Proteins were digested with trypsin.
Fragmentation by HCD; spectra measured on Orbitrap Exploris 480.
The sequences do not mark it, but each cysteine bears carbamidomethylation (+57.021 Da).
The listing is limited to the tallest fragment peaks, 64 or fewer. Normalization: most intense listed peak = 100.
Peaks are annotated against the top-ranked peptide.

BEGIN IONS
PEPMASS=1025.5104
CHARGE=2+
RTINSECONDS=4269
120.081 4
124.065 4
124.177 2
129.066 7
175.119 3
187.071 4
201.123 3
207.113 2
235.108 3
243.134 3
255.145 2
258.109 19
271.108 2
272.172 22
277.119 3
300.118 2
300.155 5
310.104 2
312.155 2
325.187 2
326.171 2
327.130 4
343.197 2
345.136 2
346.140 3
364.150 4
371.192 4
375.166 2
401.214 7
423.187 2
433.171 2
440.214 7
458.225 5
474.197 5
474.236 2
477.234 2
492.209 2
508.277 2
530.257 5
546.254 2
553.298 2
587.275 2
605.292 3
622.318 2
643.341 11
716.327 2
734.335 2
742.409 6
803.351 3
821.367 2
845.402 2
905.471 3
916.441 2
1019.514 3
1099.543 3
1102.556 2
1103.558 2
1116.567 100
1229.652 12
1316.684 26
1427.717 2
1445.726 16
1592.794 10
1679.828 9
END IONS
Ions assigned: 120.081 = immonium F, 129.066 = b2, 175.119 = y1, 187.071 = int GE, 201.123 = int LS, 207.113 = int SF-CO, 235.108 = int SF, 243.134 = int EL, 255.145 = y2-NH3, 258.109 = b3, 272.172 = y2, 277.119 = int FE, 300.155 = int GEL, 325.187 = int LPN, 343.197 = a4, 346.140 = int SFE-H2O, 364.150 = int SFE, 371.192 = b4, 375.166 = int PNY, 401.214 = y3, 440.214 = b5-H2O, 458.225 = b5, 474.236 = int PNYV, 477.234 = int ELSF, 530.257 = y4, 605.292 = b6, 643.341 = y5, 716.327 = b7-H2O, 734.335 = b7, 742.409 = y6, 803.351 = b8-H2O, 821.367 = b8, 905.471 = y7, 916.441 = b9-H2O, 1019.514 = y8, 1099.543 = y9-NH3, 1116.567 = y9, 1229.652 = y10, 1316.684 = y11, 1427.717 = y12-H2O, 1445.726 = y12, 1592.794 = y13, 1679.828 = y14
ID: AGELSFESLPNYVLEEPR (prob. 99%)
PTMs: none
Calculated mass: 2049.0055 Da
Matched intensity: 87%
Backbone bonds with an ion: 16 of 17
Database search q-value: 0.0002
Residues the ladder does not order: A1-G2